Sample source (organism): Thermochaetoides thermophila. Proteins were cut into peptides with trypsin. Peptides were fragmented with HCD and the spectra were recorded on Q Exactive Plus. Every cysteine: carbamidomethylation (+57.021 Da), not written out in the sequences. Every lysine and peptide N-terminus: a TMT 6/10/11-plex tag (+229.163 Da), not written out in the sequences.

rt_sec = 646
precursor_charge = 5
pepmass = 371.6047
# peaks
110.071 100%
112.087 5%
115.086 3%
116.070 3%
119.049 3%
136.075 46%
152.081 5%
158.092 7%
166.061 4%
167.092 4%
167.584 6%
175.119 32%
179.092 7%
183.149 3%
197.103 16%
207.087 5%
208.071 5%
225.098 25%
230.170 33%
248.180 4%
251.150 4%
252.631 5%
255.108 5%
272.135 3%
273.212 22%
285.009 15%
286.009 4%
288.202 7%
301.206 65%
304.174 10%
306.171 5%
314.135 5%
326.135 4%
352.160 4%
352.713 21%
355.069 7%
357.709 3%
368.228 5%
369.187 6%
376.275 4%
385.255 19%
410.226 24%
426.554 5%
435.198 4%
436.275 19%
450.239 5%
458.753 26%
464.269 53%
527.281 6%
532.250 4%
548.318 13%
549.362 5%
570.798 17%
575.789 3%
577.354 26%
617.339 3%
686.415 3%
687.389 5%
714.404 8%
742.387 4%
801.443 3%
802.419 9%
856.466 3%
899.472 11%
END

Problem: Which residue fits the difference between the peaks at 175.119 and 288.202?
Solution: The peaks are 113.083 apart, matching leucine or isoleucine (L/I) with residue mass 113.084.

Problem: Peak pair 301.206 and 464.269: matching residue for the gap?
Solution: The two peaks differ by 163.063; this matches tyrosine (Y), residue mass 163.063.

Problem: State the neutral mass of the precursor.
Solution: It comes to 1852.987 Da, via (m/z − 1.00728) × 5.

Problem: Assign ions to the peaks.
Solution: immonium H (110.071), b1 (301.206), b2 (464.269), immonium Y (136.075), intact tag (230.170), y1 (175.119), y7++ (458.753), b3 (577.354), HS internal (225.098), y6++ (410.226), a1 (273.212), y5++ (352.713), y3 (385.255), a2 (436.275), y9++ (570.798), HS-CO internal (197.103), y4 (548.318), y7-NH3 (899.472), y6-NH3 (802.419), y2 (288.202), y1-NH3 (158.092), PDR internal (369.187), y8++ (527.281), y7+++ (306.171), y10+++ (426.554), y3-NH3 (368.228), y7-NH3++ (450.239), HS-H2O internal (207.087), a3 (549.362), y5-NH3 (687.389), immonium R-NH3 (112.087), PDRY internal (532.250), LH internal (251.150), PDRYPL internal (742.387), DRY internal (435.198), b5 (801.443), DR internal (272.135), b8++ (575.789), b4++ (357.709)

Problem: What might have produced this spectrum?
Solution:
  AYLHSHPDRYPLR (confidence 0.99)